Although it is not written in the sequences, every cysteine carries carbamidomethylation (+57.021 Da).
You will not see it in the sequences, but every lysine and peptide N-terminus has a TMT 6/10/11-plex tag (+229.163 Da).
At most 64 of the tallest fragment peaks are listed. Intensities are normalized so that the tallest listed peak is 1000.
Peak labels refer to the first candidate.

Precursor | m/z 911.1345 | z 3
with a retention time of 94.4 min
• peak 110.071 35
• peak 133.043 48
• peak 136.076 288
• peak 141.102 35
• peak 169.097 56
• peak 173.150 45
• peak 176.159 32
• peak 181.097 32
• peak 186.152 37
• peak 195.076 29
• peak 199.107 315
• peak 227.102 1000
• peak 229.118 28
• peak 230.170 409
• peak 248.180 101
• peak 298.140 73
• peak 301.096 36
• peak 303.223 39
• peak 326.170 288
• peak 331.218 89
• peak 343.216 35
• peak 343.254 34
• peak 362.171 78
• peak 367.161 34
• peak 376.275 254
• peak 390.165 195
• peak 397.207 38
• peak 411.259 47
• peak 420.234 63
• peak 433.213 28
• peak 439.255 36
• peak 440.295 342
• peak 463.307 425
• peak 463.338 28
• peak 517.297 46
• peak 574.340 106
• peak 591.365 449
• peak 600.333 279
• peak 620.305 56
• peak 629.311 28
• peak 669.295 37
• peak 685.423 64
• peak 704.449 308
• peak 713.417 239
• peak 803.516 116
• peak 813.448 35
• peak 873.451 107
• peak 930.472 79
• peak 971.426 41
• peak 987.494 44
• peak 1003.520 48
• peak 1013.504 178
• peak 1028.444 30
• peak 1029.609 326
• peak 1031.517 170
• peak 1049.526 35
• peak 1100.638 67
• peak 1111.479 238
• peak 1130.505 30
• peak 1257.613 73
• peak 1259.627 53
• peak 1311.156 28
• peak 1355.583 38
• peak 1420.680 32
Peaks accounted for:
y1 +K 376.275
y2 +S 463.307
y3 +Q 591.365
y4 +I 704.449
y5 +V 803.516
y7 +PE 1029.609
y8 +A 1100.638
b1 +T 331.218
b2 +W 517.297
b5 +T(+79.97)LC 971.426
b6 +G 1028.444
b9 +TPE 1355.583
y3-NH3 574.340
b3-H3PO4 600.333
b4-H3PO4 713.417
b5-H3PO4 873.451
b6-H3PO4 930.472
b7-H3PO4 1031.517
b7-H2O 1111.479
b9-H3PO4 1257.613
b10-H3PO4 1420.680
a1 303.223
internal-AP-CO 141.102
internal-AP 169.097
internal-TP-H2O 181.097
internal-TP 199.107
internal-PE 227.102
internal-EV 229.118
internal-APE 298.140
internal-PEV 326.170
internal-PEY 390.165
internal-APEV 397.207
internal-PEVI 439.255
imm C(cam) 133.043
imm Y 136.076
cleaved tag 230.170
Top hit: TWT(+79.97)LCGTPEYLAPEVIQSK, confident
Precursor error: +2.6 ppm
Intensity explained: 80%
Bonds covered: 12 of 18
Observed mass: 2730.382 Da
Stretches of unproven order: T3-C5, T7-E9, Y10-L11, P13-E14

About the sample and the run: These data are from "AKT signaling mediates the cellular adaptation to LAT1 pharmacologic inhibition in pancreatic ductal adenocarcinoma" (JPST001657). Species sampled: Homo sapiens. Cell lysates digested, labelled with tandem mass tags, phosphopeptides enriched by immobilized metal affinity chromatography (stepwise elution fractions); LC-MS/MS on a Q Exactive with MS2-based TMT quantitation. Proteolytic enzyme: trypsin. For these measurements the instrument was Q Exactive.